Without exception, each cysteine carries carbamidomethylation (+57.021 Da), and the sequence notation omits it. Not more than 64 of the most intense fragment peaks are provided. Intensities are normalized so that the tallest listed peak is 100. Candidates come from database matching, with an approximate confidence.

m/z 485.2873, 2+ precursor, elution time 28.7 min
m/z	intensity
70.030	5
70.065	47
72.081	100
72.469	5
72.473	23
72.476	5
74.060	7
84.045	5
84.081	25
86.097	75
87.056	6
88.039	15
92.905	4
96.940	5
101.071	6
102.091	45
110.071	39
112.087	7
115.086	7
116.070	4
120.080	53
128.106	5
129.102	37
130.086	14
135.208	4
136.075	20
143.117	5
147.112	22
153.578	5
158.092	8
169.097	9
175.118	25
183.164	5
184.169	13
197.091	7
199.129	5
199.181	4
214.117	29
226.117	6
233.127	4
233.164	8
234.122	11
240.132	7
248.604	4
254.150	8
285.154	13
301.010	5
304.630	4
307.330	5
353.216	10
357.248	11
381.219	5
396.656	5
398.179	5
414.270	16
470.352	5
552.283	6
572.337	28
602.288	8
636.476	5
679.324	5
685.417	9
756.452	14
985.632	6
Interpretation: VNAISAGPIK 0.99
Modified residues: none | Molecular formula: C43H76N12O13 | Calculated monoisotopic mass: 968.5655 Da | Explained intensity: 50% | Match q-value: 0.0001 | Protein's organism: Nitrospira moscoviensis | Residues whose order the peaks leave open: V1-N2, S5-A6, P8-I9
Annotation: 147.112 y1, 357.248 y3, 414.270 y4, 572.337 y6, 685.417 y7, 756.452 y8, 214.117 b2, 285.154 b3, 129.102 y1-H2O, 130.086 y1-NH3, 197.091 b2-NH3, 226.117 int. AGP, 70.065 immonium P, 72.081 immonium V, 84.081 immonium K-NH3, 86.097 immonium L/I, 87.056 immonium N

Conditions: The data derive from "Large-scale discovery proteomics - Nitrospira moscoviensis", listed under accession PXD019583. This sample is of Nitrospira moscoviensis origin. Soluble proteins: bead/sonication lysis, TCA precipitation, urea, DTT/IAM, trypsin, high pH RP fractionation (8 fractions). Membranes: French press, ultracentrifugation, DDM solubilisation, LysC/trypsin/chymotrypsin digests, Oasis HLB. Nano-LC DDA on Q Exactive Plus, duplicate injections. The proteins were cleaved with trypsin.